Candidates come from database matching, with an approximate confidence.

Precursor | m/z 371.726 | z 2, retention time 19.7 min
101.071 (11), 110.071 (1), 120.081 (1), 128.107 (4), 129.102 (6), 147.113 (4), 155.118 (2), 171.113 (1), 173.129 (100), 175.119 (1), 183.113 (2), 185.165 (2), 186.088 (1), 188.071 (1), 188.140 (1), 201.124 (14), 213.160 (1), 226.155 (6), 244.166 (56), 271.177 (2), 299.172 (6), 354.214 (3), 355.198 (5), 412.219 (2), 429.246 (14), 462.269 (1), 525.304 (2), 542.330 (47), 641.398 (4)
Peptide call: TVLGQPK
Conf.: almost certain, 99%
Next best: none
Modifications: none
Chemical formula: C33H59N9O10
Calculated mass: 741.4385 Da
Bond coverage: 5 of 6
Precursor neutral mass: 741.437 Da
Termini: one end was not made by the enzyme
Peak annotations:
101.071 11 immonium Q
110.071 1 none
120.081 1 none
128.107 4 none
129.102 6 y1-H2O
147.113 4 y1
155.118 2 none
171.113 1 internal LG
173.129 100 a2
175.119 1 none
183.113 2 b2-H2O
185.165 2 internal VL-CO
186.088 1 internal GQ
188.071 1 none
188.140 1 none
201.124 14 b2
213.160 1 internal VL
226.155 6 y2-H2O
244.166 56 y2
271.177 2 none
299.172 6 internal LGQ
354.214 3 y3-H2O
355.198 5 y3-NH3
412.219 2 y4-NH3
429.246 14 y4
462.269 1 none
525.304 2 y5-NH3
542.330 47 y5
641.398 4 y6

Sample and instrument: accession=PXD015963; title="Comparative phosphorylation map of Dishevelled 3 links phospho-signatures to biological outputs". Derived from Homo sapiens. The sample: strain: HEK293T; material: cells, anti-FLAG immunoprecipitate (DVL3 gel band); genotype: FLAG-DVL3 overexpression; treatment: NEK2 co-expression; extract: unenriched digest. The sample was digested using trypsin. The measurements used LTQ Orbitrap Elite as the mass spectrometer and HCD for fragmentation.